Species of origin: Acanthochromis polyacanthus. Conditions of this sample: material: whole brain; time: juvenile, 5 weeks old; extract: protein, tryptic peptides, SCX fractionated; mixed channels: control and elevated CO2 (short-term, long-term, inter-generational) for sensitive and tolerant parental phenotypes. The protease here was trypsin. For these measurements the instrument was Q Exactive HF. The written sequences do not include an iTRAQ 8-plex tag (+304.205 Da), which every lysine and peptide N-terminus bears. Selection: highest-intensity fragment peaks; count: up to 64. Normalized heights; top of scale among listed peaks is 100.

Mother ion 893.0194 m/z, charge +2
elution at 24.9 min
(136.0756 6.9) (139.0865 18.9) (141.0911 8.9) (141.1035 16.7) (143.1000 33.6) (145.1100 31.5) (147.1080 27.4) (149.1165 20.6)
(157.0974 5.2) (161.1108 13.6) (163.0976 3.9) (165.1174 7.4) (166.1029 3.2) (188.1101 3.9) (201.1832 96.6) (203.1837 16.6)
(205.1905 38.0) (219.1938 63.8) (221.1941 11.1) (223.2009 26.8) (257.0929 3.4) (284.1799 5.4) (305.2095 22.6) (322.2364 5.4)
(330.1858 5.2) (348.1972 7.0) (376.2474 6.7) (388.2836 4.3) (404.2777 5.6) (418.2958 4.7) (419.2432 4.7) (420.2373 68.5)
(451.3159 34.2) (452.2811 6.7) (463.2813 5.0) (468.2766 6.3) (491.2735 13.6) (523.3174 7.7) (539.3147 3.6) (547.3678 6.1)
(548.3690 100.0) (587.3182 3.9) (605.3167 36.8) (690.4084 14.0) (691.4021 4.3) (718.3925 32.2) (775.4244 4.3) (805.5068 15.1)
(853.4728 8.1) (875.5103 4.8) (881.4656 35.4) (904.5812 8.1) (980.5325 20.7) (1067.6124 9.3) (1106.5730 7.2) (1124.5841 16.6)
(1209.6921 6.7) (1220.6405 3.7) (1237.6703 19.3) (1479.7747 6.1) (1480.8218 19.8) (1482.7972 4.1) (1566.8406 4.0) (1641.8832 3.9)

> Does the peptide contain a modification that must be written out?
The answer is no.

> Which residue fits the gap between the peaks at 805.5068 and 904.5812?
The separation is 99.0744, consistent with valine (V) at residue mass 99.0684.

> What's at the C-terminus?
Lysine, K.

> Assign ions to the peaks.
imm. Y = 136.0756, intact tag = 305.2095, b1 = 420.2373, y1 = 451.3159, a2 = 463.2813, b2 = 491.2735, y2 = 548.3690, b3 = 605.3167, y5 = 805.5068, a5 = 853.4728, b5 = 881.4656, y6 = 904.5812, b6 = 980.5325, b8-H2O = 1106.5730, b8 = 1124.5841, b9-NH3 = 1220.6405, b9 = 1237.6703

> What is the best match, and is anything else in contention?
* DANLYVSGLPK 99%

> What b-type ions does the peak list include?
b1, b2, b3, b5, b6, b8 and b9.

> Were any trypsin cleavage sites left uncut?
No site was missed.

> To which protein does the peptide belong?
ELAV-like protein (A0A3Q1FH11), residues 175 to 185 (other genes whose proteins hold it: 6).